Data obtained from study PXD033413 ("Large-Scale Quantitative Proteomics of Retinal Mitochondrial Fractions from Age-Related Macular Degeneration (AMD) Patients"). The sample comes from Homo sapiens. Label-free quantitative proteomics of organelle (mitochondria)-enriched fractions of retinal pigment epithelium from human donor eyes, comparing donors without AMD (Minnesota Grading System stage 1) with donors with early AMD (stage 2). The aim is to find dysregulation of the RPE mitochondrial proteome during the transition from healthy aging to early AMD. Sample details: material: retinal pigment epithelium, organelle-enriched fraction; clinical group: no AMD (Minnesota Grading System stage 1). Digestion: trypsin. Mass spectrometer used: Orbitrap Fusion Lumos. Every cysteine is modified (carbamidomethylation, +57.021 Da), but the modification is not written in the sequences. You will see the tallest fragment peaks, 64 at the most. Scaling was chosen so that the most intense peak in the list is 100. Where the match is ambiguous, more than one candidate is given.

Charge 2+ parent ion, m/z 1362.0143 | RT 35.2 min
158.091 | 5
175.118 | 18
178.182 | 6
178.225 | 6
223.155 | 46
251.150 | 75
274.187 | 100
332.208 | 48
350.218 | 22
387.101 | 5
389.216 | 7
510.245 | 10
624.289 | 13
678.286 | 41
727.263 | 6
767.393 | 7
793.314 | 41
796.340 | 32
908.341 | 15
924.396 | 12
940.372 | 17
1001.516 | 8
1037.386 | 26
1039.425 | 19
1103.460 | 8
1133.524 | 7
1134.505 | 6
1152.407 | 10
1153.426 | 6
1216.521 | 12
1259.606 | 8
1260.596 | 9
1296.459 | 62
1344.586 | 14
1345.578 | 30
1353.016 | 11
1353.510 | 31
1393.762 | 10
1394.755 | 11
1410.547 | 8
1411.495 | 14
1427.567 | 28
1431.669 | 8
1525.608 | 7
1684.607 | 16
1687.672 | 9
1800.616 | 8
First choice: HLVCNGDQDCLDGSDEDDCEDVR (confidence 0.99)
Modified residues: only the fixed ones
Calculated mass: 2722.0177 Da
Error: -1.4 ppm
Cleavages seen: 17 of 22
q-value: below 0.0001
Source protein: Complement component C8 alpha chain (C8A, P07357)
Position in protein: 112-134
Stretches of unproven order: H1-L2, G6-D7, C10-L11, G13-S14, C19-E20
Matched peaks: 158.091 -> y1-NH3, 175.118 -> y1, 223.155 -> a2, 251.150 -> b2, 274.187 -> y2, 332.208 -> b3-H2O, 350.218 -> b3, 389.216 -> y3, 510.245 -> b4, 624.289 -> b5, 678.286 -> y5, 793.314 -> y6, 796.340 -> b7, 908.341 -> y7, 924.396 -> b8, 1037.386 -> y8, 1039.425 -> b9, 1152.407 -> y9, 1296.459 -> y11, 1353.016 -> prec-H2O²⁺, 1353.510 -> prec-NH3²⁺, 1410.547 -> b12-NH3, 1411.495 -> y12, 1427.567 -> b12, 1684.607 -> y14